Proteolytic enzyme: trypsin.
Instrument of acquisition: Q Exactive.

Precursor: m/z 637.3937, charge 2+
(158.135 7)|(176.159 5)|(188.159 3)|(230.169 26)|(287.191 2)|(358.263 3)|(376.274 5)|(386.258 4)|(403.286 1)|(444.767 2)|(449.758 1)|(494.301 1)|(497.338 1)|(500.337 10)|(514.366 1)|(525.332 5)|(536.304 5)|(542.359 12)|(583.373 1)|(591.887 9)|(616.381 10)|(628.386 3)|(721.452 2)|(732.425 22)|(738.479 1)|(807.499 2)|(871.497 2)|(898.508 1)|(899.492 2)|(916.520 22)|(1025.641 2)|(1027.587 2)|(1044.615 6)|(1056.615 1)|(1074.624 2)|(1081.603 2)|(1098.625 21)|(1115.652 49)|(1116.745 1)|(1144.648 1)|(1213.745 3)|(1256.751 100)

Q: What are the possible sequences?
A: [TMT6plex]-GVRPVC[Carbamidomethyl]K[TMT6plex] (99%)

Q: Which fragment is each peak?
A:
* 230.169 = tag ion
* 732.425 = y4+
* 542.359 = b3+
* 525.332 = b3-NH3+
* 536.304 = y2+
* 376.274 = y1+
* 386.258 = b2+
* 628.386 = precursor-H2O++
* 358.263 = a2+
* 287.191 = b1+
* 721.452 = b5-NH3+
* 444.767 = y5++
* 871.497 = y5-NH3+
* 514.366 = a3+
* 738.479 = b5+
* 449.758 = b6++
* 494.301 = y6++
* 898.508 = b6+